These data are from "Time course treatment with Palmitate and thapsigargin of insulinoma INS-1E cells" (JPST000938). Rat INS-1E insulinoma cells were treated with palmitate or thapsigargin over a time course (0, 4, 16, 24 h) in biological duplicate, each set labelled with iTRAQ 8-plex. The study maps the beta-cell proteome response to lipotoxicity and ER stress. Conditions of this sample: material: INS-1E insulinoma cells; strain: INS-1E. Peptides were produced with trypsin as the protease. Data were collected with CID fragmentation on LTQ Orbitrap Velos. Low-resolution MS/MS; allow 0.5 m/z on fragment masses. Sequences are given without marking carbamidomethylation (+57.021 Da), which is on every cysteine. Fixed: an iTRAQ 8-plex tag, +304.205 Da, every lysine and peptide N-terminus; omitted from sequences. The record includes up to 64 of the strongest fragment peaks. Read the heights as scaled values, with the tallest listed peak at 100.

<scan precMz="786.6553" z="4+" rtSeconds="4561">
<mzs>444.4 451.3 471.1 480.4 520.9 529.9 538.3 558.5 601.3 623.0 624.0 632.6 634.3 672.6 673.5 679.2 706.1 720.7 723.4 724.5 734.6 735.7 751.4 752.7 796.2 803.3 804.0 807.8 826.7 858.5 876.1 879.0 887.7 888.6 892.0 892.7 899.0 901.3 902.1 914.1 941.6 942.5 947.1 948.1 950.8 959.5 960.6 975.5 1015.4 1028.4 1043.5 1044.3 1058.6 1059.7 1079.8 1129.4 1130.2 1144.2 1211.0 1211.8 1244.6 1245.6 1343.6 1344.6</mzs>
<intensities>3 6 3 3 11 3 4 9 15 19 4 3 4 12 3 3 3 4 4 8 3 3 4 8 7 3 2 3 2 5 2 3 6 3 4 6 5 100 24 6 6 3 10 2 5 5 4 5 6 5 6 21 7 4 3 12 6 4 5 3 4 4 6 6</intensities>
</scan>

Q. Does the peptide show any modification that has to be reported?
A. Yes. Modification entry: oxidation on M2.

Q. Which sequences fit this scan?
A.
  QM(ox)DYTVGEVPISFVDRVYGESK (confident)

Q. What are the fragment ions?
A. 451.3 y1, 538.3 y2, 724.5 y4, 796.2 y11(2+), 901.3 y13(2+), 601.3 y13(3+), 950.8 y14(2+), 858.5 b4, 959.5 b5, 1058.6 b6, 558.5 b7(2+), 1244.6 b8, 623.0 b8(2+), 1343.6 b9, 672.6 b9(2+), 1129.4 b17(2+), 1059.7 b6 M+1, 1245.6 b8 M+1, 1344.6 b9 M+1

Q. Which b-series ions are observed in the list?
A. b4, b5, b6, b7, b8, b9 and b17.

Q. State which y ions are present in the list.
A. y1, y2, y4, y11, y13 and y14.

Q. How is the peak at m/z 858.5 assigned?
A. The ion observed at m/z 858.5 is b4. It represents the first 4 residues (QMDY), charge 1+.